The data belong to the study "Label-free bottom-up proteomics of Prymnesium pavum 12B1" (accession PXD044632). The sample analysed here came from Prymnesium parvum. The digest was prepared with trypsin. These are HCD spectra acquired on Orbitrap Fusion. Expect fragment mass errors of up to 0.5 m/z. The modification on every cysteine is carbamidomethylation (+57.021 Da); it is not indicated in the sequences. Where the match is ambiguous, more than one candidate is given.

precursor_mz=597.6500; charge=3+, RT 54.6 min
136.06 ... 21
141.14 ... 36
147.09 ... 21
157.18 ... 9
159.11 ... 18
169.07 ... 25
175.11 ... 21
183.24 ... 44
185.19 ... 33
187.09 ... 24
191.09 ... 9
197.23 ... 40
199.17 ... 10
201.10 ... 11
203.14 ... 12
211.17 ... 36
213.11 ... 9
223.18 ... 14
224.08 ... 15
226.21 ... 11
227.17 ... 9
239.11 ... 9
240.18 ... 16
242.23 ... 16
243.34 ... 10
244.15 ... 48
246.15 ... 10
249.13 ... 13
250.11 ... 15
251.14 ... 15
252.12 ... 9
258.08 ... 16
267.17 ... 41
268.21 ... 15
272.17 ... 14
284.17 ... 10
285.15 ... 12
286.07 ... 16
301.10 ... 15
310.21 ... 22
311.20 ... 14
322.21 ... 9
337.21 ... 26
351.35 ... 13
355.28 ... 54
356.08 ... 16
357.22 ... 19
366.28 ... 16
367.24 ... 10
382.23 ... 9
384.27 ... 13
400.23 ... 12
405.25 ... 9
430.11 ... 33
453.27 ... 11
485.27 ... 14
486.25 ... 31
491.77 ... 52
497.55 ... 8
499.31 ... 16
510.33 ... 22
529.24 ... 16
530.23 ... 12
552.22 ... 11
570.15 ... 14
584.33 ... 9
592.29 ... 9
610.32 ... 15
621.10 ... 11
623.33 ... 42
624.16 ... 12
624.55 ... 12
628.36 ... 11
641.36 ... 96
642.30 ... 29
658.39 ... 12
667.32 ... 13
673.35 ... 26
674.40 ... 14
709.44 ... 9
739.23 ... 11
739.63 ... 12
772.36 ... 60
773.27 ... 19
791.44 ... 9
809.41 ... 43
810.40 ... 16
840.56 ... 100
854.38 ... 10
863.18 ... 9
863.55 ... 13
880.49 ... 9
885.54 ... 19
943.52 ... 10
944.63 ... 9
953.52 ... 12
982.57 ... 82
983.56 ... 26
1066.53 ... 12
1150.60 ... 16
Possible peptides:
1) [Formyl]-QKVDAAPAPIVYHEPK [90%]
Modified residues: formylation on the N-terminus
Molecular formula: C82H127N21O24
Calculated monoisotopic mass: 1789.9363 Da
Error: -4.5 ppm
Stretches of unproven order: Q1-K2, P7-A8, H13-E14
Interpreted peaks: [(147.09, "y1"), (244.15, "y2"), (510.33, "y4"), (673.35, "y5"), (772.36, "y6"), (885.54, "y7"), (982.57, "y8"), (491.77, "y8^2+"), (1150.60, "y10"), (285.15, "b2"), (384.27, "b3"), (499.31, "b4"), (250.11, "b4^2+"), (809.41, "b8"), (405.25, "b8^2+"), (226.21, "y2-18"), (267.17, "b2-18"), (623.33, "b6-18"), (791.44, "b8-18"), (641.36, "b6 or b12^2+"), (136.06, "Y immonium"), (624.16, "b6-18 M+1"), (674.40, "y5 M+1"), (773.27, "y6 M+1"), (810.40, "b8 M+1"), (983.56, "y8 M+1")]